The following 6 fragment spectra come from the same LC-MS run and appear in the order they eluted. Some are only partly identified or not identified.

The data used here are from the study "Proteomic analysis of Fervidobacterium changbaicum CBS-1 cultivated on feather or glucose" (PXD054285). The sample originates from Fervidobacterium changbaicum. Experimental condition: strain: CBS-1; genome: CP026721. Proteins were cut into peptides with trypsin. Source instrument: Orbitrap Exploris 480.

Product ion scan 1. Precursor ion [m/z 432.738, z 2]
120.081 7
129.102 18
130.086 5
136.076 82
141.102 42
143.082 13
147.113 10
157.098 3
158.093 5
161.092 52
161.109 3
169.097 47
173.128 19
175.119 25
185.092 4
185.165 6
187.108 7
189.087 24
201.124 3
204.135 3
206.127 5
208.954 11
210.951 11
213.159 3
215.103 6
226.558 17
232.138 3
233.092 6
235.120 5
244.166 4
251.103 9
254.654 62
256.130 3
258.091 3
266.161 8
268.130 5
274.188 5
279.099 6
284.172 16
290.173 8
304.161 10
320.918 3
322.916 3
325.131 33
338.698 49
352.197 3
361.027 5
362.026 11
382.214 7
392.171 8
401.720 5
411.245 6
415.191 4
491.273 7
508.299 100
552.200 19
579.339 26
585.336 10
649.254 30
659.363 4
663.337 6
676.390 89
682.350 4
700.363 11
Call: TSPAPHVR [99%]
Backbone bonds with an ion: 7 of 7; Protein match: Ion-translocating oxidoreductase complex subunit D (rnfD, A0ABX5QTH9); Location: 8-15; Peptide ends: one end was not made by the enzyme
Fragment annotation:
y1 175.119
y2 274.188
y3 411.245
y4 508.299
y4++ 254.654
y5 579.339
y5++ 290.173
y6 676.390
y6++ 338.698
y7++ 382.214
b2 189.087
y1-NH3 158.093
y4-NH3 491.273
y6-NH3 659.363
b3-H2O 268.130
a2 161.092
internal-PA-CO 141.102
internal-SP-CO 157.098
internal-PA 169.097
internal-SP 185.092
internal-PH 235.120
internal-SPA 256.130

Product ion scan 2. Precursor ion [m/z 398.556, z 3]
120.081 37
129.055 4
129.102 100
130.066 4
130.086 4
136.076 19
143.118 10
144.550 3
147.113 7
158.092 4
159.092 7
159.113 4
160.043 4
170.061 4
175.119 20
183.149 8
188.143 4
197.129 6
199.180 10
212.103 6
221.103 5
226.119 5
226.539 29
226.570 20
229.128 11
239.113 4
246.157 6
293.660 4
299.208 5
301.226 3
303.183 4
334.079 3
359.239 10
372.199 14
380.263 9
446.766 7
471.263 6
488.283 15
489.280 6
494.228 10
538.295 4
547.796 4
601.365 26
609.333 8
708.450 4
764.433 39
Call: VSDKYIELAR [99%]
Backbone bonds with an ion: 8 of 9; Protein match: SLH domain-containing protein (CBS1_02230, A0ABX5QR12); Location: 507-516; Peptide ends: one end was not made by the enzyme
Fragment annotation:
y1 175.119
y2 246.157
y3 359.239
y4 488.283
y5 601.365
y6 764.433
y7++ 446.766
y9++ 547.796
y1-NH3 158.092
y2-NH3 229.128
a2 159.113
internal-SDKY 494.228
imm. Y 136.076

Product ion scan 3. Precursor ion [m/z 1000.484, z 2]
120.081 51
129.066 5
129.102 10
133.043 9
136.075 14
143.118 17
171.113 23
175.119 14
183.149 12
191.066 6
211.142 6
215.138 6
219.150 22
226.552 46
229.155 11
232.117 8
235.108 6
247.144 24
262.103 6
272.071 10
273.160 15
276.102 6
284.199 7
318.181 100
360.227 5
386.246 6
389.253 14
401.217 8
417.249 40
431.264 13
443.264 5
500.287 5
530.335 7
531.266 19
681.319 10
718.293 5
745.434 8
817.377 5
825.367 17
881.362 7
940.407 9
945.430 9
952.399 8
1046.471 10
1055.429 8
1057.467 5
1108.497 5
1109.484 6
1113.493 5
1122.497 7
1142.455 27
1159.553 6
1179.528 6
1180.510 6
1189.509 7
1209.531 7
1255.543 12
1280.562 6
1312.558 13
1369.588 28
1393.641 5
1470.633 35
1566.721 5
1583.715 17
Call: unknown

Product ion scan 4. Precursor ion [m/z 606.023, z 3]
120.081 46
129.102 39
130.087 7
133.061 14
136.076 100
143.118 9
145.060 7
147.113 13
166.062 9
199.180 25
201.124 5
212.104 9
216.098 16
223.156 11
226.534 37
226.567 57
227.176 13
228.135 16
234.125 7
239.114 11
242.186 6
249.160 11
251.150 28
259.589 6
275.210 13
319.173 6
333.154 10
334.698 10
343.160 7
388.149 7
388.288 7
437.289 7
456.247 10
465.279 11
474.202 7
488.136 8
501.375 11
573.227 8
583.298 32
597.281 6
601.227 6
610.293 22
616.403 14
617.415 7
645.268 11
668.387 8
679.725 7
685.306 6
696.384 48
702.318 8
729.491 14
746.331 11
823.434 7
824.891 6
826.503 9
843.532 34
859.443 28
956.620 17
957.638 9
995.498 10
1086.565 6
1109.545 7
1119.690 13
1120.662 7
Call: LHFQGIYLNLDLLKK via the M+1 peak [99%]
Backbone bonds with an ion: 11 of 14; Protein match: ABC transporter substrate-binding protein (CBS1_00510, A0ABX5QPI8); Location: 132-146
Fragment annotation:
y1 147.113
y2 275.210
y3 388.288
y4 501.375
y5 616.403
y6 729.491
y7 843.532
y8 956.620
y9 1119.690
b2 251.150
b5 583.298
b6 696.384
b7 859.443
b9 1086.565
y1-H2O 129.102
y1-NH3 130.087
y7-NH3 826.503
a2 223.156
a6 668.387
internal-LL-CO 199.180
internal-LL 227.176
internal-LN 228.135
internal-LK 242.186
internal-FQG 333.154
internal-NLD 343.160
internal-LNLD 456.247
imm. F 120.081
imm. Y 136.076

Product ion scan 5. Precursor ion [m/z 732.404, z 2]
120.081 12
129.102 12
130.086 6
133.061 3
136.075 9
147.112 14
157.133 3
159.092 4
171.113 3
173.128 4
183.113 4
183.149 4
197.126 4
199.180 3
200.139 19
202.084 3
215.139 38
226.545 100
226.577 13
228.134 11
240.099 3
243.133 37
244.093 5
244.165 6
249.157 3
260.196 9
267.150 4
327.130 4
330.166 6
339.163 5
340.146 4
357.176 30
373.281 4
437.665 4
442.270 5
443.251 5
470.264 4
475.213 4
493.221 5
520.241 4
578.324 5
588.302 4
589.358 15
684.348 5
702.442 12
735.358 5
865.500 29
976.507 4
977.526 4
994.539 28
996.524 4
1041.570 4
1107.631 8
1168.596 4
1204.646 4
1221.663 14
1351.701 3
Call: LENLEYLSEIIK [99%]
Backbone bonds with an ion: 9 of 11; Protein match: 4Fe-4S dicluster domain-containing protein (CBS1_01715, A0ABX5QUE9); Location: 512-523; Peptide ends: one end was not made by the enzyme
Fragment annotation:
y1 147.112
y2 260.196
y3 373.281
y5 589.358
y6 702.442
y7 865.500
y8 994.539
y9 1107.631
y10 1221.663
b2 243.133
b3 357.176
b4 470.264
y1-H2O 129.102
y1-NH3 130.086
y8-NH3 977.526
y10-NH3 1204.646
b3-H2O 339.163
b3-NH3 340.146
a2 215.139
internal-NL-CO 200.139
internal-NL 228.134
internal-EN 244.093
internal-LSE 330.166
internal-LSEI 443.251
internal-NLEY 520.241
imm. Y 136.075

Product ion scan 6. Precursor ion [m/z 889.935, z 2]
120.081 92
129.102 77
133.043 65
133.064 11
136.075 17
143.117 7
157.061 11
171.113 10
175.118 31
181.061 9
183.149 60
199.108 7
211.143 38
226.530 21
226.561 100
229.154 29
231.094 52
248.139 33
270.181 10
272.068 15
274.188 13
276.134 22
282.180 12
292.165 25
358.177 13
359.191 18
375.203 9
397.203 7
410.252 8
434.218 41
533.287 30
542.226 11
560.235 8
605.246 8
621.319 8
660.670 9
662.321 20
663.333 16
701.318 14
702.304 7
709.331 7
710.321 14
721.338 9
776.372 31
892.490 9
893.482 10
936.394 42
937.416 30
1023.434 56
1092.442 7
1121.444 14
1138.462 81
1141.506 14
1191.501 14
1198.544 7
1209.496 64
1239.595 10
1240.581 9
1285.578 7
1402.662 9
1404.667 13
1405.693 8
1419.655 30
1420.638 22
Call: QFVSDYFTGLVYKPD [80%]; none of these [20%]
Fragment annotation:
y2 231.094
y3 359.191
y5 621.319
y8 892.490
y12 1404.667
b2 276.134
b3 375.203
b3-NH3 358.177
b5-NH3 560.235
b10-NH3 1141.506
b11-H2O 1239.595
b11-NH3 1240.581
b12-H2O 1402.662
a2 248.139
internal-GLV 270.181
imm. F 120.081
imm. Y 136.075